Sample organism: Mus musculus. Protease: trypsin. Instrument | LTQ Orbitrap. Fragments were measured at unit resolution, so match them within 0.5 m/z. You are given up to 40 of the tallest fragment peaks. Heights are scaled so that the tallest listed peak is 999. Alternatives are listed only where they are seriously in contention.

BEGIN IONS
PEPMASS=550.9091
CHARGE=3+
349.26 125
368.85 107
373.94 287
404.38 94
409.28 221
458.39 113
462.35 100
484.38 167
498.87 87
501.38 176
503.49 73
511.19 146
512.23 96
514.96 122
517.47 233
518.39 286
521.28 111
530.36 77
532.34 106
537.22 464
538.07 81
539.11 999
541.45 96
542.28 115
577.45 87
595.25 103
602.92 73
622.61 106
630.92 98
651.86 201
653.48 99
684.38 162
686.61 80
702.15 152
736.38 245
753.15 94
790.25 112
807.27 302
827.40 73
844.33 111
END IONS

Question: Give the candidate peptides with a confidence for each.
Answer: RGS(ph)GVFC(cam)ANC(cam)LTTK 0.99

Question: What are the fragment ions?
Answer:
* 349.26 = y3
* 368.85 = y6++
* 373.94 = b7-H3PO4++
* 404.38 = y7++
* 409.28 = b8-H3PO4++
* 458.39 = b8++
* 462.35 = y4
* 484.38 = y8++
* 518.39 = precursor-H3PO4+++
* 537.22 = b5
* 538.07 = b5 13C
* 595.25 = b10++
* 602.92 = b11-H3PO4++
* 651.86 = b11++
* 653.48 = b12-H3PO4++
* 684.38 = b6
* 736.38 = y6
* 753.15 = b13++
* 807.27 = y7
* 827.40 = b7-NH3
* 844.33 = b7

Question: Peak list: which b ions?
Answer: b5, b6, b7, b8, b10, b11 and b13.

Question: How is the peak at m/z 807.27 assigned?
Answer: You are looking at y7 at m/z 807.27, which corresponds to the last 7 residues (ANCLTTK), charge 1+.

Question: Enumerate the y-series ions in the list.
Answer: y3, y4, y6, y7 and y8.